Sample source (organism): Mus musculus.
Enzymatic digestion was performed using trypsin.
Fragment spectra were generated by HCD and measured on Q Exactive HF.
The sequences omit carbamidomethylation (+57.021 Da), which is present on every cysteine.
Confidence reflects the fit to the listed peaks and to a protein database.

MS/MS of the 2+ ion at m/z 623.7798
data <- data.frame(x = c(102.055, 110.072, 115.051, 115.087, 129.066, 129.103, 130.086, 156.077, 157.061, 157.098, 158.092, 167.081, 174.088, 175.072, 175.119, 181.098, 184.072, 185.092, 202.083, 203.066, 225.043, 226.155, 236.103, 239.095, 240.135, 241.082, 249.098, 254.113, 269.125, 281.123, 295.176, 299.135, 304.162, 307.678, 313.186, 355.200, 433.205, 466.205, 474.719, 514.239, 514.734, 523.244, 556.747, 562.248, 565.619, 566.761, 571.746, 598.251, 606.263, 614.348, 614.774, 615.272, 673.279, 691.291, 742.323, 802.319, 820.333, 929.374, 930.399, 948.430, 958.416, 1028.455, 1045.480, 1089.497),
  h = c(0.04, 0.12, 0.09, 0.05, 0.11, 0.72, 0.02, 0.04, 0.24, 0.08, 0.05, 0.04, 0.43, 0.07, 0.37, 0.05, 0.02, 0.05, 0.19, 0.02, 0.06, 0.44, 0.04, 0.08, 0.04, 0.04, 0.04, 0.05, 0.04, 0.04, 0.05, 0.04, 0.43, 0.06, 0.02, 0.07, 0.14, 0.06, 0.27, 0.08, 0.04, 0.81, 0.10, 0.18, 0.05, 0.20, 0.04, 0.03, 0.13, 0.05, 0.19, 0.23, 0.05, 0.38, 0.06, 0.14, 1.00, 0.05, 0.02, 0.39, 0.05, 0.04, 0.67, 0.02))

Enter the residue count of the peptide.
Residues: 10.

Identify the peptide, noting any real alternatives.
* NSPKEEEEER [0.99]

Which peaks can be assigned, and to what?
[(102.055, "imm(E)"), (157.098, "internal SP-CO"), (158.092, "y1-NH3"), (167.081, "internal SP-H2O"), (174.088, "a2"), (175.119, "y1"), (184.072, "b2-H2O"), (185.092, "internal SP"), (202.083, "b2"), (226.155, "internal PK"), (281.123, "b3-H2O"), (295.176, "internal SPK-H2O"), (299.135, "b3"), (304.162, "y2"), (313.186, "internal SPK"), (355.200, "internal PKE"), (433.205, "y3"), (466.205, "y7-NH3++"), (474.719, "y7++"), (514.239, "y8-H2O++"), (514.734, "y8-NH3++"), (523.244, "y8++"), (562.248, "y4"), (566.761, "y9++"), (614.774, "prec-H2O++"), (615.272, "prec-NH3++"), (673.279, "y5-H2O"), (691.291, "y5"), (742.323, "internal PKEEEE"), (802.319, "y6-H2O"), (820.333, "y6"), (948.430, "y7"), (1028.455, "y8-NH3"), (1045.480, "y8")]

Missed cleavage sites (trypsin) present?
Missed after K4; count 1.

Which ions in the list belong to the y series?
y1, y2, y3, y4, y5, y6, y7, y8 and y9.